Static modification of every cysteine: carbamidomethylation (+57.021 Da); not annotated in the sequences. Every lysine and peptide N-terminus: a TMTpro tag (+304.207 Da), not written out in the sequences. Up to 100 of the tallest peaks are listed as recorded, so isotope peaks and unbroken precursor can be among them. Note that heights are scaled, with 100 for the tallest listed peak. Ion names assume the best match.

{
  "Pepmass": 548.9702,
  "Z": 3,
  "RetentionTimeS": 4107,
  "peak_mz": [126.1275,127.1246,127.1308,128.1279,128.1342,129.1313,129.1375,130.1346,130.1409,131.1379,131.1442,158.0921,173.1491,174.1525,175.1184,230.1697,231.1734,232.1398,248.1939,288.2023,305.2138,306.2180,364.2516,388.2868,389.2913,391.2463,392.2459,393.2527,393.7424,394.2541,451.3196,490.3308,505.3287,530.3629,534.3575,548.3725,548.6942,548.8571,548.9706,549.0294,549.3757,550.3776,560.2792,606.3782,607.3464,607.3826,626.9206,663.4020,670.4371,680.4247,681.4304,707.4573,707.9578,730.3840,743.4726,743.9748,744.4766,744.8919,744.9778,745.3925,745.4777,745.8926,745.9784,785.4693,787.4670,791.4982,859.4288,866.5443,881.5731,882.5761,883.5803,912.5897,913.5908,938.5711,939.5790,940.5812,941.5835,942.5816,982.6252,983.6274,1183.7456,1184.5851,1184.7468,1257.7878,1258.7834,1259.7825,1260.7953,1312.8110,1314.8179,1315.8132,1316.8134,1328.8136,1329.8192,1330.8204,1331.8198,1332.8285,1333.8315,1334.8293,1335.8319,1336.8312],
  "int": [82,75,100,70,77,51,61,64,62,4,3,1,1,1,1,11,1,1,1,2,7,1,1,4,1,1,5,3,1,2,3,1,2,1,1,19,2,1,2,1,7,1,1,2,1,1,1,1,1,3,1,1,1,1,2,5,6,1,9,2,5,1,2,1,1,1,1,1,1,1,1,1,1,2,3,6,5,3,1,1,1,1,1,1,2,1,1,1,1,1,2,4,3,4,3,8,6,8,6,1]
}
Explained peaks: 175.12 (y1), 232.14 (y2), 560.28 (y6), 730.38 (y8), 859.43 (y9), 1184.59 (y12), 393.74 (b4 2+), 607.35 (b9 2+), 158.09 (y1-NH3), 548.97 (precursor 3+), 305.21 (cleaved tag), 126.13 (reporter ion), 127.12 (reporter ion), 127.13 (reporter ion), 128.13 (reporter ion), 128.13 (reporter ion), 129.13 (reporter ion), 129.14 (reporter ion), 130.13 (reporter ion), 130.14 (reporter ion), 131.14 (reporter ion), 131.14 (reporter ion), 306.22 (cleaved tag iso1)
Leading candidate: RPLDEAVAGAEGR
Estimated confidence: high, 90%
Mods: only the fixed ones | Calculated mass: 1643.8916 Da | Error: -1.7 ppm | Bond coverage: 7 of 12 | Source protein: Protein DENND6A (DENND6A, Q8IWF6) | Neutral mass: 1643.889 Da | Order not fixed by the main ion series: P2-D4, A6-V7, A8-G9, A10-E11

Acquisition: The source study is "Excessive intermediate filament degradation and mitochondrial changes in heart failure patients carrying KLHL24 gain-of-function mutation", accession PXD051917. The sample was prepared from Homo sapiens. The peptides result from digestion with trypsin. The fragmentation method was HCD, and the measurements were made on Orbitrap Exploris 480.